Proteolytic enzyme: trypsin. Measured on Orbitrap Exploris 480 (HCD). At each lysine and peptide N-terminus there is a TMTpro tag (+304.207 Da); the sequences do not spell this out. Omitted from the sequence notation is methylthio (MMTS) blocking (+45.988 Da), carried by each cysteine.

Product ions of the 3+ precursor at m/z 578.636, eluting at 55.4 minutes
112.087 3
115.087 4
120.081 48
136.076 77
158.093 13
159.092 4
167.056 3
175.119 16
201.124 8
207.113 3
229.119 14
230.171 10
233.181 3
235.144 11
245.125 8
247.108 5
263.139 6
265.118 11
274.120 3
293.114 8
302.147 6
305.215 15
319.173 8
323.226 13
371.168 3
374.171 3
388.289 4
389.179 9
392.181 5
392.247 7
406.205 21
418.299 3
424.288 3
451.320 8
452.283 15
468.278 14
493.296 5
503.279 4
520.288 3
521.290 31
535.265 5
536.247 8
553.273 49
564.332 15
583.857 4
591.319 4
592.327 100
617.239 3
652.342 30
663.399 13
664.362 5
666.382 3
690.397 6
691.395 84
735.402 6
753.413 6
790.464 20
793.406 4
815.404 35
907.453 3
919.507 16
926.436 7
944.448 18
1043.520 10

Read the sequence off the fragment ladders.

In neutral form, the 3+ precursor at m/z 578.636 has a mass of 1732.886 Da.

Stepping through the y ions from the C-terminus, beginning from water plus a proton (19.018):
y1 175.119: +156.101 = R
y3 319.173: +144.054 = a gap that may be G + S (this step gives no order)
y4 406.205: +87.032 = S
y5 553.273: +147.068 = F
y6 652.342: +99.069 = V
y7 815.404: +163.062 = Y
y8 944.448: +129.044 = E
y9 1043.520: +99.072 = V
Spacing between the final y ion and MH+: 690.37 = an unread stretch

From a start of one proton (1.007), the b ions read from the N-terminal end:
b1 392.247: +391.240 = S with the terminal +304.21
b2 521.290: +129.043 = E
b3 592.327: +71.037 = A
b4 691.395: +99.068 = V
b5 790.464: +99.069 = V
b6 919.507: +129.043 = E

Together the steps give SEAVVEYVFS[144.054]R, with each open stretch written as its mass.

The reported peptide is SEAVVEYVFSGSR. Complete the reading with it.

The gap of 144.054 is GS, calculated 144.053.
The peptide's calculated mass is 1732.896 Da.

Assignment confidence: 99%
Ion assignments: 175.119 y1; 319.173 y3; 406.205 y4; 553.273 y5; 652.342 y6; 815.404 y7; 944.448 y8; 1043.520 y9; 392.247 b1; 521.290 b2; 592.327 b3; 691.395 b4; 790.464 b5; 919.507 b6; 158.093 y1-NH3; 245.125 y2-NH3; 302.147 y3-NH3; 389.179 y4-NH3; 535.265 y5-H2O; 536.247 y5-NH3; 926.436 y8-H2O; 503.279 b2-H2O; 493.296 a2; 564.332 a3; 663.399 a4; 201.124 int VE-CO; 229.119 int VE; 235.144 int YV-CO; 263.139 int YV; 265.118 int EY-CO; 293.114 int EY; 374.171 int VEY-H2O; 392.181 int VEY; 112.087 immonium R-NH3; 120.081 immonium F; 136.076 immonium Y; 305.215 whole tag